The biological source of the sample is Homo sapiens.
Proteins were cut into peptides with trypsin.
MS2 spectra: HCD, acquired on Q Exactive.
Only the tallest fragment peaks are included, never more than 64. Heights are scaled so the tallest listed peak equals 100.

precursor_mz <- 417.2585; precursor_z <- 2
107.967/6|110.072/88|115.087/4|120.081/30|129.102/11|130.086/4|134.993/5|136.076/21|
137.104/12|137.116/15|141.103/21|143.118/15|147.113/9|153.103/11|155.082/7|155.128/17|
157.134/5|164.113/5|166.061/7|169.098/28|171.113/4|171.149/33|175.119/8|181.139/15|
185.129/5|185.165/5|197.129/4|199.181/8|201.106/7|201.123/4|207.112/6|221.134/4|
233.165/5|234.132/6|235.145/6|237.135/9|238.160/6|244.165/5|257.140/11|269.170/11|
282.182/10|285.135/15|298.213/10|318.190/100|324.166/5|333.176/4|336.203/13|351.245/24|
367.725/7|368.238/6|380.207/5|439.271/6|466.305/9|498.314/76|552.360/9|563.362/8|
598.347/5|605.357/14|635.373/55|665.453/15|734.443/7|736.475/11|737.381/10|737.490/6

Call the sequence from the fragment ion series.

The precursor has m/z 417.2585 and charge 2+, which gives a neutral mass of 832.502 Da.

y series, reading in from the C-terminus, initial value water plus a proton (19.018):
y1 181.139: +162.121 = R(+6.02)
y2 238.160: +57.021 = G
y3 351.245: +113.085 = L/I
y4 498.314: +147.069 = F
y5 635.373: +137.059 = H
y6 734.443: +99.070 = V
MH+ - last y ion: 99.07 = V

Answer: the peptide is VVHFLGR(+6), with calculated mass 832.501 Da. Telling L from I takes more than these masses.

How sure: 99%
Ions assigned:
- 181.139: y1
- 238.160: y2
- 351.245: y3
- 498.314: y4
- 635.373: y5
- 318.190: y5++
- 734.443: y6
- 367.725: y6++
- 336.203: b3
- 164.113: y1-NH3
- 221.134: y2-NH3
- 171.149: a2
- 143.118: int LG-CO
- 171.113: int LG
- 237.135: int VH
- 257.140: int HF-CO
- 285.135: int HF
- 110.072: immonium H
- 120.081: immonium F